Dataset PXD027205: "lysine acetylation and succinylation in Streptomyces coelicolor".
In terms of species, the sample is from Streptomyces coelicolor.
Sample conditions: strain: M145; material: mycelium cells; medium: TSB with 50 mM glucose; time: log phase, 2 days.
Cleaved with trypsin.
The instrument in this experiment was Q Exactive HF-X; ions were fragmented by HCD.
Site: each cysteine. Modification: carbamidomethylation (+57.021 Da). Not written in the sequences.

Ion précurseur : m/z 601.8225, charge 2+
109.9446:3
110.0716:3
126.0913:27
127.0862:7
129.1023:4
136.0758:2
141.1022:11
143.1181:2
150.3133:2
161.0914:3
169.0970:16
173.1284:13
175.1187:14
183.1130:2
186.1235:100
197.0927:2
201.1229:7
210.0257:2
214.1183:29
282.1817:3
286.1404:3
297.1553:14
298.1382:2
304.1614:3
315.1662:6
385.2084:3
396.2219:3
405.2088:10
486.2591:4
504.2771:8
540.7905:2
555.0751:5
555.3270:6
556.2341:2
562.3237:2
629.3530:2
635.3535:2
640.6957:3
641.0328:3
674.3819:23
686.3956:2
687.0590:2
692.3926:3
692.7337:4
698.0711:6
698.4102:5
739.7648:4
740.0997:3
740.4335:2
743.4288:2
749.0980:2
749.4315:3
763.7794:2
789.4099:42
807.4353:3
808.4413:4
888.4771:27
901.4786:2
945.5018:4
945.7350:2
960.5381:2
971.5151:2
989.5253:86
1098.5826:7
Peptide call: NVTVDK(ac)VTER, 0.99
Formula: C50H87N15O19
Calculated mass: 1201.6303 Da
Precursor mass error: +0.2 ppm
Matched intensity: 74%
Bond coverage: 8 of 9
From protein: Adenylosuccinate synthetase (purA, Q9X8P6)
Organism: Streptomyces coelicolor
Precursor neutral mass: 1201.630 Da
Cleavage: one end was not made by the enzyme
Order taken from the database: N1-V2
Fragment ions: 186.1235 [a(2)] | 989.5253 [y(8)] | 789.4099 [y(6)] | 214.1183 [b(2)] | 888.4771 [y(7)] | 126.0913 [immonium K(ac)-NH3] | 674.3819 [y(5)] | 175.1187 [y(1)] | 297.1553 [b(3)-H2O] | 173.1284 [int VT-CO] | 405.2088 [y(3)] | 504.2771 [y(4)] | 201.1229 [int VT] | 315.1662 [b(3)] | 486.2591 [int TVDK(ac)] | 286.1404 [int DK(ac)] | 385.2084 [int VDK(ac)] | 304.1614 [y(2)] | 396.2219 [b(4)-H2O] | 183.1130 [int VT-H2O] | 298.1382 [b(3)-NH3] | 197.0927 [b(2)-NH3] | 971.5151 [y(8)-H2O] | 143.1181 [immonium K(ac)]